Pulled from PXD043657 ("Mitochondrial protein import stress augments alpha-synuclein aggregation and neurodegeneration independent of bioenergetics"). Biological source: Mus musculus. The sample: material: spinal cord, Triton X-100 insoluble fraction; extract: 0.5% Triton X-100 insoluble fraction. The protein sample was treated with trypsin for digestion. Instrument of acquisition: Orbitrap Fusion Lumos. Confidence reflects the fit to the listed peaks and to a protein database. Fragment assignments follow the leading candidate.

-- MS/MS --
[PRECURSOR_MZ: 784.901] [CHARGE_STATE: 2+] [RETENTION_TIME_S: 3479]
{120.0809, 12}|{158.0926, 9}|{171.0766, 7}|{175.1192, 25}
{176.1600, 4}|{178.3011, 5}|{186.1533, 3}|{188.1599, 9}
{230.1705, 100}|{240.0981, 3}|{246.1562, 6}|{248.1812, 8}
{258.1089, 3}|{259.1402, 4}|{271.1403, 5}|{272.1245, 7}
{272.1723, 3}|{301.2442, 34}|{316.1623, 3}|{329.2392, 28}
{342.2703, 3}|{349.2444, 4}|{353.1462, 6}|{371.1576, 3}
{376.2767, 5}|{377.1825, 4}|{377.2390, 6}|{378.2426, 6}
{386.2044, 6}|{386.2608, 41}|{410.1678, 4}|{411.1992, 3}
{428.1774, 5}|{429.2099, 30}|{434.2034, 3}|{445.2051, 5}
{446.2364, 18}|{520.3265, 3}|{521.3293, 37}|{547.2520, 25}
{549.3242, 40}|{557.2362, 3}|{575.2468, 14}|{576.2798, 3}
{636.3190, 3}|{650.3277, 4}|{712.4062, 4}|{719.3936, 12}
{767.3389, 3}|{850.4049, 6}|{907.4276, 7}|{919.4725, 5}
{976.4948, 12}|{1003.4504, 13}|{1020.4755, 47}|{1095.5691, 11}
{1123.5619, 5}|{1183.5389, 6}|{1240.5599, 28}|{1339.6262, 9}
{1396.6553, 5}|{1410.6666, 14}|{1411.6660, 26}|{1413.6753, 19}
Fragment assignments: 230.1705 = whole tag; 1020.4755 = y10; 386.2608 = b2; 549.3242 = b3; 521.3293 = a3; 301.2442 = a1; 429.2099 = y4-NH3; 329.2392 = b1; 1240.5599 = y12; 175.1192 = y1; 446.2364 = y4; 575.2468 = internal P[+15.9949]GP[+15.9949]SGF; 1003.4504 = y10-NH3; 120.0809 = Imm-F; 976.4948 = b8; 719.3936 = b5; 1095.5691 = a9; 158.0926 = y1-NH3; 907.4276 = y9; 171.0766 = internal P[+15.9949]G; 272.1245 = internal P[+15.9949]GT; 850.4049 = y8; 1183.5389 = y11; 428.1774 = internal P[+15.9949]GP[+15.9949]SG; 1123.5619 = b9; 919.4725 = b7; 259.1402 = y2-NH3; 650.3277 = y6; 371.1576 = internal P[+15.9949]GP[+15.9949]S; 240.0981 = internal GP[+15.9949]S-H2O; 316.1623 = y3-NH3; 258.1089 = internal GP[+15.9949]S; 576.2798 = y5-NH3
Interpretation: [+229.1629]-VGYP[+15.9949]GP[+15.9949]SGFP[+15.9949]GTR
Estimated confidence: medium
Measured neutral mass: 1567.787 Da